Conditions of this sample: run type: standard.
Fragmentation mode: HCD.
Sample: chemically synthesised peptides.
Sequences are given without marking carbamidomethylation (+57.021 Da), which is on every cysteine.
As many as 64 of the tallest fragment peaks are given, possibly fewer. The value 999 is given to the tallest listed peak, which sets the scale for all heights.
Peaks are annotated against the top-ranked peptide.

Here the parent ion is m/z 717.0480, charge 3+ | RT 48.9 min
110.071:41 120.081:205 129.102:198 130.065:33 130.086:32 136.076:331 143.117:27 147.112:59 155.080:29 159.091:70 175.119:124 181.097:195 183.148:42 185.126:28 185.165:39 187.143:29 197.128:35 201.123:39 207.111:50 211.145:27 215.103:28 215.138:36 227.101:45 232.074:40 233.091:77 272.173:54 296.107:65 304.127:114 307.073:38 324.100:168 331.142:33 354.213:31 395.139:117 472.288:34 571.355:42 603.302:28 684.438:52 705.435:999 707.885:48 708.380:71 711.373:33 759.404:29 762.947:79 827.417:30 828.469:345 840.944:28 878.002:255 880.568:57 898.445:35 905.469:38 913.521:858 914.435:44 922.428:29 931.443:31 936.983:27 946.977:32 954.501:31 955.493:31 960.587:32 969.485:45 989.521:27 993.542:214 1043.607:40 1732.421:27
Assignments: 175.119 is y1 +R; 472.288 is y4 +TPV; 571.355 is y5 +V; 684.438 is y6 +L; 880.568 is y8 +PV; 705.435 is y12^2+; 762.947 is y13^2+ +D; 828.469 is y14^2+ +M; 878.002 is y15^2+ +V; 913.521 is y16^2+ +A; 993.542 is y17^2+ +C; 324.100 is b2 +YC; 395.139 is b3 +A; 354.213 is y3-17; 296.107 is a2; 711.373 is precursor-17^3+; 183.148 is int(PL-28); 197.128 is int(PV); 201.123 is int(VT); 211.145 is int(PL); 232.074 is int(CA); 331.142 is int(CAV); 136.076 is immonium Y
Proposed sequence: YCAVMDPLRYPVLVTPVR [confident, 99%]
Modifications: only the fixed ones | Explained intensity: 65% | Bonds covered: 11 of 17 | Precursor neutral mass: 2148.122 Da | Order not fixed by the main ion series: P7-Y10, P11-V12, T15-V17